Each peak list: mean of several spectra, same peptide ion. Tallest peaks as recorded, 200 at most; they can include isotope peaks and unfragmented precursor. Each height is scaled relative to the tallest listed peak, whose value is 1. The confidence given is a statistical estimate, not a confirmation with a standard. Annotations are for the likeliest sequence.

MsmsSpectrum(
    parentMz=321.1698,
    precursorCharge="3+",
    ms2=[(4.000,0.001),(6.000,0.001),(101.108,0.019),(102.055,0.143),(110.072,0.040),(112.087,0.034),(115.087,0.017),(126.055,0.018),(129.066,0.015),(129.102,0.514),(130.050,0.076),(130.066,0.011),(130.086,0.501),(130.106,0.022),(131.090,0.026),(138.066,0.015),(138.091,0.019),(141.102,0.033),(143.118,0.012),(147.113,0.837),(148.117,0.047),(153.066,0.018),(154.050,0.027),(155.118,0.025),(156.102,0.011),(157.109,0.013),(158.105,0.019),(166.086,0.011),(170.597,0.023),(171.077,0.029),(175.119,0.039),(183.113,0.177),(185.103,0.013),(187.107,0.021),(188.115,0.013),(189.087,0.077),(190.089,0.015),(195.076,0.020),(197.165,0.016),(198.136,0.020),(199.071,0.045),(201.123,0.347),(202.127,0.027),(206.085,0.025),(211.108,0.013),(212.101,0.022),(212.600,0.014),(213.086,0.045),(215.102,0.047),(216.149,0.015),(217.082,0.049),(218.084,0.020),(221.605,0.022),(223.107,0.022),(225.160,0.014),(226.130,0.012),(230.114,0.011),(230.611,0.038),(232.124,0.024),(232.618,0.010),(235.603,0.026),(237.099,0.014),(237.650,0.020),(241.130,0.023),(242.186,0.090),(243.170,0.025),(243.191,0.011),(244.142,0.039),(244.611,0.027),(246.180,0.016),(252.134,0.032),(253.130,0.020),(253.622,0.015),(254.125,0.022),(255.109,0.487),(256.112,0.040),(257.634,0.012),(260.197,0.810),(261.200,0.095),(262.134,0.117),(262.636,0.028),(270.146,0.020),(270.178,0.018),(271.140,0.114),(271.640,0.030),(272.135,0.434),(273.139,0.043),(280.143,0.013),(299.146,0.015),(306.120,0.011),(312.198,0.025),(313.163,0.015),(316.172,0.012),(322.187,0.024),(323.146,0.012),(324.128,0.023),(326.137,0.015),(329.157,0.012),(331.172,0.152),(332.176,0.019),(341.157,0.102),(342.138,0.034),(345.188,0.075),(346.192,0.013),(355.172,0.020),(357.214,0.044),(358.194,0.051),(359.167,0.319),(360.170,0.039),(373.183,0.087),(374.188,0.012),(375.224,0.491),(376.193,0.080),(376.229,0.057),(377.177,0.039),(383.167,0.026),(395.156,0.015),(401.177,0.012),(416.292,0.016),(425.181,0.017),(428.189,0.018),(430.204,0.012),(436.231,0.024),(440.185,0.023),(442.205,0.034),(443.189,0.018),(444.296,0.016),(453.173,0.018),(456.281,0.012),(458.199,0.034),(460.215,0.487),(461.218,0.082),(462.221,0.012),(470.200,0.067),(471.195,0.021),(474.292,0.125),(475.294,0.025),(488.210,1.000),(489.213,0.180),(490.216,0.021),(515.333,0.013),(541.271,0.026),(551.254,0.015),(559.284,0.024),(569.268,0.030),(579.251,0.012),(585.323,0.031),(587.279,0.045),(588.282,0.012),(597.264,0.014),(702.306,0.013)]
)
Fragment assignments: b4 at 488.210, y1 at 147.113, y2 at 260.197, y1-H2O at 129.102, y1-NH3 at 130.086, y3 at 375.224, a4 at 460.215, b2-NH3 at 255.109, b2 at 272.135, b3 at 359.167, b4 isotope at 489.213, a3 at 331.172, imm E at 102.055, y4 at 474.292, b3-H2O at 341.157, y2 isotope at 261.200, y2-H2O at 242.186, internal RSE at 373.183, a4 isotope at 461.218, internal SE-CO at 189.087, b4-H2O at 470.200, y3 isotope at 376.229, y3-NH3 at 358.194, internal SE at 217.082, internal VD at 215.102, y1 isotope at 148.117, b5 at 587.279, internal SE-H2O at 199.071, y3-H2O at 357.214, b2 isotope at 273.139, b2-NH3 isotope at 256.112, b3 isotope at 360.170, a2 at 244.142, b3-NH3 at 342.138, imm R-NH3 at 112.087, y5-H2O at 585.323, b5-H2O at 569.268, b4 2+ at 244.611, b4-H2O 2+ at 235.603, y1-NH3 isotope at 131.090, y2-NH3 at 243.170, y4 isotope at 475.294, a5 at 559.284, b2-H2O at 254.125, internal VD-CO at 187.107, b4 2nd isotope at 490.216, b4-H2O isotope at 471.195, internal RSE-H2O at 355.172, y4 2+ at 237.650, imm K at 101.108, a3 isotope at 332.176, internal SE-CO isotope at 190.089, b6 at 702.306, y3 2+ at 188.115, b5 isotope at 588.282, y4-H2O at 456.281, internal RSE isotope at 374.188, a4 2nd isotope at 462.221, y2-H2O isotope at 243.191
Best candidate: DRSEVDLK (99%)
Modifications: none; Molecular formula: C39H68N12O16; Monoisotopic mass: 960.4876 Da; Explained intensity: 76%; Bonds covered: 6 of 7; Order not fixed by the main ion series: D1-R2

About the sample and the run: Sample species: Escherichia coli. Acquired with HCD fragmentation.